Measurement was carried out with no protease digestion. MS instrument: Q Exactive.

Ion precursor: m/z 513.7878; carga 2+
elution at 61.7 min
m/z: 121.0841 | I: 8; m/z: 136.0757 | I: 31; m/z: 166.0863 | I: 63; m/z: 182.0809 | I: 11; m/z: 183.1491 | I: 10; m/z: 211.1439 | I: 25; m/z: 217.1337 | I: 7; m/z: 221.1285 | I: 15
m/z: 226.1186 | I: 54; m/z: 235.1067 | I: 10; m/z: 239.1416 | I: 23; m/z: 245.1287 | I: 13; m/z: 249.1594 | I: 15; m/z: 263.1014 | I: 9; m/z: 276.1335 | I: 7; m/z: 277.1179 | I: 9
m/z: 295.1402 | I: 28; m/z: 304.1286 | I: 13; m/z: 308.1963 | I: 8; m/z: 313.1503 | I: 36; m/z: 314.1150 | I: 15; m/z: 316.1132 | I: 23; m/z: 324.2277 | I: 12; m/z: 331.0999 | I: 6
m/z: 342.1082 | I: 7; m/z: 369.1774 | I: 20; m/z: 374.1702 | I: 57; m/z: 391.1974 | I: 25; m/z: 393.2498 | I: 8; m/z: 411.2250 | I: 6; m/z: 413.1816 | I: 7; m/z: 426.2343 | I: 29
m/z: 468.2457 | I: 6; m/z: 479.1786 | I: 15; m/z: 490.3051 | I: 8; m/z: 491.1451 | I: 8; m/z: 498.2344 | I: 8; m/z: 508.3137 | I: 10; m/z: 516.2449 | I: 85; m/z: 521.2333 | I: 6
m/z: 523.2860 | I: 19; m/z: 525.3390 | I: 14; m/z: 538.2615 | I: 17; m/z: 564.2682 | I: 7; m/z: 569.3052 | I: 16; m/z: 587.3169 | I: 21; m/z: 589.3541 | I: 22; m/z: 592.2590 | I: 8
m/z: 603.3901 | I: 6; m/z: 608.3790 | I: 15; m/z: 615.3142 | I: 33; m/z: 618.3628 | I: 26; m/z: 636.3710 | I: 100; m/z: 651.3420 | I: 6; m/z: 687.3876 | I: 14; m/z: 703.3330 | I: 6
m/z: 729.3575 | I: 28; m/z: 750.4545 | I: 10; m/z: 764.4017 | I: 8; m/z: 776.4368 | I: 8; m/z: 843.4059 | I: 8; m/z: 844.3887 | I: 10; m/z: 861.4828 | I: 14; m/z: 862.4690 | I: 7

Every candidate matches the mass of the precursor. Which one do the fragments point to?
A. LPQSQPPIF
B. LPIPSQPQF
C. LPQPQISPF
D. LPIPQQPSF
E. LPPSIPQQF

B, which is LPIPSQPQF.

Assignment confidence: 0.99
Fragment ions: 166.0863 (y1) | 391.1974 (y3) | 211.1439 (b2) | 324.2277 (b3) | 508.3137 (b5) | 636.3710 (b6) | 861.4828 (b8) | 276.1335 (y2-H2O) | 277.1179 (y2-NH3) | 374.1702 (y3-NH3) | 490.3051 (b5-H2O) | 618.3628 (b6-H2O) | 183.1491 (a2) | 608.3790 (a6) | 295.1402 (PSQ-H2O internal) | 308.1963 (PIP internal) | 313.1503 (PSQ internal) | 426.2343 (IPSQ internal) | 523.2860 (PIPSQ internal) | 538.2615 (PSQPQ internal)